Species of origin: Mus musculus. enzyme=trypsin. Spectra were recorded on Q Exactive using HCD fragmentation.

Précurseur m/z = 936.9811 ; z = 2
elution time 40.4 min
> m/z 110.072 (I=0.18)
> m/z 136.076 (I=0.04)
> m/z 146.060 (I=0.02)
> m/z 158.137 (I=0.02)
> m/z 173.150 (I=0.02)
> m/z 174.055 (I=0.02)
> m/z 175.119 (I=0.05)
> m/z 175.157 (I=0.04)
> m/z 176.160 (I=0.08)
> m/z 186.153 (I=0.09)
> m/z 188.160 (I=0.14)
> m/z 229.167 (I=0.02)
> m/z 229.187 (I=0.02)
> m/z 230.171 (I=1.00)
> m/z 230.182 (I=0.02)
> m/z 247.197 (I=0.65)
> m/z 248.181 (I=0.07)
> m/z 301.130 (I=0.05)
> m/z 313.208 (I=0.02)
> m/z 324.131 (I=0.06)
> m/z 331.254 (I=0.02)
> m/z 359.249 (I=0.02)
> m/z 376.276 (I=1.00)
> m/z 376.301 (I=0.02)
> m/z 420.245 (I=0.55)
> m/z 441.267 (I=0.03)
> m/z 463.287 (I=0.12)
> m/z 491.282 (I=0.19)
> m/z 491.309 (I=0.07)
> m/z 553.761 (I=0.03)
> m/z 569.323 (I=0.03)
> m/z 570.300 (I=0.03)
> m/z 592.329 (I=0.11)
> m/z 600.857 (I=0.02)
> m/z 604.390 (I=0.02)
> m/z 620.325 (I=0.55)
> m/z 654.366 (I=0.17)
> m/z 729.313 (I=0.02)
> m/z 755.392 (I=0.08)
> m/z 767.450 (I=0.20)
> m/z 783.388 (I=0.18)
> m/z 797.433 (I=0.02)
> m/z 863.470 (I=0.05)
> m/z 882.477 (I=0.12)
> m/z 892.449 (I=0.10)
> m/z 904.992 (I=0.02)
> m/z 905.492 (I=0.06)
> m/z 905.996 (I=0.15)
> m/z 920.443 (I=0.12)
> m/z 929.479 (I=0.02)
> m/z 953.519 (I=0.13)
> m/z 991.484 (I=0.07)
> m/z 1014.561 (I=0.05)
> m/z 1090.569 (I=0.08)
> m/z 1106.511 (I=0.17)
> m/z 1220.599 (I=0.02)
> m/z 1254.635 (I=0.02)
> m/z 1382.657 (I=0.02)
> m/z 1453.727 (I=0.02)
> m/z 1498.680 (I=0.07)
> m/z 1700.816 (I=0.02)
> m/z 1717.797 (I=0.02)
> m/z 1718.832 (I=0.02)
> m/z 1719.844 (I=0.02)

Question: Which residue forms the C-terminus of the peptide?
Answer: Lysine [K].

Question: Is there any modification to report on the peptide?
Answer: Yes, record a TMT 6/10/11-plex tag on the N-terminus, oxidation to kynurenine on W1 and a TMT 6/10/11-plex tag on K11.

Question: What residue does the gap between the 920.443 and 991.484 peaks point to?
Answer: A difference of 71.041 is observed; it matches alanine (A), residue mass 71.037.

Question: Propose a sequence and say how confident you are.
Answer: {"(tmt)-W(kyn)AEYHADIYDK(tmt)": "90%"}

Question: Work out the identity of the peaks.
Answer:
y1 376.276
y3 654.366
y4 767.450
y5 882.477
y6 953.519
y7 1090.569
y10 1453.727
b1 420.245
b2 491.282
b3 620.325
b4 783.388
b5 920.443
b6 991.484
b7 1106.511
b7(2+) 553.761
b9 1382.657
y1-17 359.249
a2 463.287
a3 592.329
a4 755.392
a5 892.449
internal-YH 301.130
internal-HAD 324.131
Imm-H 110.072
Imm-Y 136.076
cleaved tag 230.171

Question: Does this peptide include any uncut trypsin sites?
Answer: No missed cleavages.

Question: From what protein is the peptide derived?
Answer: 14 kDa phosphohistidine phosphatase (Phpt1, Q9DAK9), residues 48 to 58.

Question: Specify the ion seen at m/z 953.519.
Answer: The peak at m/z 953.519 is the ion y6, which here means the last 6 residues (ADIYDK), charge 1+.

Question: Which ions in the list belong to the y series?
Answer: y1, y3, y4, y5, y6, y7 and y10.